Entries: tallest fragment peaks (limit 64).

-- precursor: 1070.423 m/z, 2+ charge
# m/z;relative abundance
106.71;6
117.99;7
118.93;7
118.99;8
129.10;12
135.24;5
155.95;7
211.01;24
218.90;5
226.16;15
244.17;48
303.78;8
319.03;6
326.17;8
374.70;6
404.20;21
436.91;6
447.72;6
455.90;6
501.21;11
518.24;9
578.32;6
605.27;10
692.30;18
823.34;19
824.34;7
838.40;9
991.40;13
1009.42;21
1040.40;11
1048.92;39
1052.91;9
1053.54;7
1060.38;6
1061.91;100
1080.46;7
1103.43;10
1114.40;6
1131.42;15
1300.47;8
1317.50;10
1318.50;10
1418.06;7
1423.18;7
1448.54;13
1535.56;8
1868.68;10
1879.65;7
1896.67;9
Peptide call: [+43.0058]-DRGEC[+57.0215]GNNNAWMSSNC[+57.0215]PK, leaning, 80%
Precursor neutral mass: 2138.831 Da
Peaks accounted for:
129.10: y1-H2O
226.16: y2-H2O
244.17: y2
404.20: y3
501.21: b4
518.24: y4
605.27: y5
692.30: y6
823.34: y7
991.40: y17^2
1009.42: y8
1060.38: b9
1061.91: p-NH3^2
1080.46: y9
1103.43: a10
1114.40: b10-NH3
1131.42: b10
1300.47: b11-NH3
1317.50: b11
1318.50: b11 M+1
1448.54: b12
1535.56: b13
1868.68: a16
1879.65: b16-NH3
1896.67: b16

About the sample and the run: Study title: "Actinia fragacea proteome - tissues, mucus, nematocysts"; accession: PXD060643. The sample was sourced from Actinia fragacea. Experimental condition: extract: SDT buffer protein extract, trypsin digest. For digestion, trypsin was used. MS2 spectra: HCD, acquired on Q Exactive HF.